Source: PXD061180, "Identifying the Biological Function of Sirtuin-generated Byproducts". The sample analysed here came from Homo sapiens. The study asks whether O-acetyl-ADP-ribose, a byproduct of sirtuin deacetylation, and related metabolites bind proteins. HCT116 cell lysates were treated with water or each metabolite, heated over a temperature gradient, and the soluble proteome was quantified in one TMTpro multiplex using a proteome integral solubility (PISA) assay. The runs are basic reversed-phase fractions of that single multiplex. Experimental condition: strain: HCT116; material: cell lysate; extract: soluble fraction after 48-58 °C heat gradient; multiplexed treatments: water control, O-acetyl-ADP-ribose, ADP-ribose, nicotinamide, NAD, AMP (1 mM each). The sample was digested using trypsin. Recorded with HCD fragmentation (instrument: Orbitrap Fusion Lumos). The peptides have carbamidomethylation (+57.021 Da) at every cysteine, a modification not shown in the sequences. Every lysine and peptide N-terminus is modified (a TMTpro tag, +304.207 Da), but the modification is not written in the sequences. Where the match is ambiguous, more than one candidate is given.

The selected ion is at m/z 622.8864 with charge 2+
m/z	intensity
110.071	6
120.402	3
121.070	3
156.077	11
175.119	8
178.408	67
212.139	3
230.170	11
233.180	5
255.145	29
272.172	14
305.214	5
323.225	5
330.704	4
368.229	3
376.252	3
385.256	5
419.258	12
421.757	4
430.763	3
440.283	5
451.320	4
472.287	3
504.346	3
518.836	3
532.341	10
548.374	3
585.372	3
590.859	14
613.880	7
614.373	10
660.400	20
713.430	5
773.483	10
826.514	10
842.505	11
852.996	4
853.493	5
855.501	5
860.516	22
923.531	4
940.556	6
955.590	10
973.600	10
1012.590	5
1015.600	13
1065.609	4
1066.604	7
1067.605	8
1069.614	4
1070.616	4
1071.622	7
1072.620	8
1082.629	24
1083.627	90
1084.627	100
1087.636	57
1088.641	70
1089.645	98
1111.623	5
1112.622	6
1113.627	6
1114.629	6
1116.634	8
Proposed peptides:
1. NLQLSLPR - 99%
Chemical formula: C49[13C]7H98N14[15N]2O15; Theoretical neutral mass: 1243.7573 Da; Precursor mass error: +0.8 ppm; Intensity explained: 23%; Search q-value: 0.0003; From protein: Sortilin-related receptor (SORL1, Q92673); Residues: 1656-1663; Protein's organism: Homo sapiens; Precursor neutral mass: 1243.758 Da; Residues the ladder does not order: none
Fragment ions:
110.071	6	none
120.402	3	none
121.070	3	none
156.077	11	none
175.119	8	y1
178.408	67	none
212.139	3	none
230.170	11	none
233.180	5	none
255.145	29	y2-NH3
272.172	14	y2
305.214	5	tag ion
323.225	5	none
330.704	4	none
368.229	3	y3-NH3
376.252	3	none
385.256	5	y3
419.258	12	b1
421.757	4	none
430.763	3	none
440.283	5	none
451.320	4	none
472.287	3	y4
504.346	3	a2
518.836	3	none
532.341	10	b2
548.374	3	none
585.372	3	y5
590.859	14	none
613.880	7	p-H2O²⁺
614.373	10	p-NH3²⁺
660.400	20	b3
713.430	5	y6
773.483	10	b4
826.514	10	y7
842.505	11	b5-H2O
852.996	4	none
853.493	5	none
855.501	5	none
860.516	22	b5
923.531	4	none
940.556	6	none
955.590	10	b6-H2O
973.600	10	b6
1012.590	5	none
1015.600	13	none
1065.609	4	none
1066.604	7	none
1067.605	8	none
1069.614	4	none
1070.616	4	none
1071.622	7	none
1072.620	8	none
1082.629	24	none
1083.627	90	none
1084.627	100	none
1087.636	57	none
1088.641	70	none
1089.645	98	none
1111.623	5	none
1112.622	6	none
1113.627	6	none
1114.629	6	none
1116.634	8	none